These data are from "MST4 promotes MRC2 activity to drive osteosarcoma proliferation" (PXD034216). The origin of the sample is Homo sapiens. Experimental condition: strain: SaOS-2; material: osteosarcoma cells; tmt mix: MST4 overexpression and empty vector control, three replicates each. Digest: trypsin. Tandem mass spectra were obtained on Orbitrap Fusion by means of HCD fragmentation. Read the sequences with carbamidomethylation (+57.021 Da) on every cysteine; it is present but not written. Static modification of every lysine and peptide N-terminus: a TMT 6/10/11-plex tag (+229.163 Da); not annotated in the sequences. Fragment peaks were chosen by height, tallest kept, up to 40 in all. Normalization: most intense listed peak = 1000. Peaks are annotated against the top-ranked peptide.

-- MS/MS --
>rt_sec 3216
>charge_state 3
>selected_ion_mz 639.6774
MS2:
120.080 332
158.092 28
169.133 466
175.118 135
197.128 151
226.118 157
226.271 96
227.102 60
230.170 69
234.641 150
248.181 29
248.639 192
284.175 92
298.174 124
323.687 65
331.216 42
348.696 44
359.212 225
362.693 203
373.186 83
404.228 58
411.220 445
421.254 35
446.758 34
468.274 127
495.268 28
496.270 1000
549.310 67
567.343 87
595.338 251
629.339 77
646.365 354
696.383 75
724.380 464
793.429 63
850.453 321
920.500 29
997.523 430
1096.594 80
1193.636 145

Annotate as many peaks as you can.
y1 +R at 175.12, y3 +FV at 421.25, y4 +Q at 549.31, y5 +P at 646.37, y5++ at 323.69, y6 +F at 793.43, y7 +G at 850.45, y8 +F at 997.52, y9 +V at 1096.59, y10 +P at 1193.64, b1 +E at 359.21, b2 +H at 496.27, b2++ at 248.64, b3 +V at 595.34, b3++ at 298.17, b4 +E at 724.38, b4++ at 362.69, b5++ +P at 411.22, b6 +V at 920.50, y1-NH3 at 158.09, y3-NH3 at 404.23, y5-NH3 at 629.34, a1 at 331.22, a2 at 468.27, a3 at 567.34, a4 at 696.38, int(PV-CO) at 169.13, int(PV) at 197.13, int(PQ) at 226.12, int(EP) at 227.10, int(FPQ) at 373.19, immonium F at 120.08, tag ion at 230.17

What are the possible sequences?
EHVEPVFGFPQFVR
How sure: 99%

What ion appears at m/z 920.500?
At m/z 920.500: b6, corresponding to the first 6 residues (EHVEPV), charge 1+.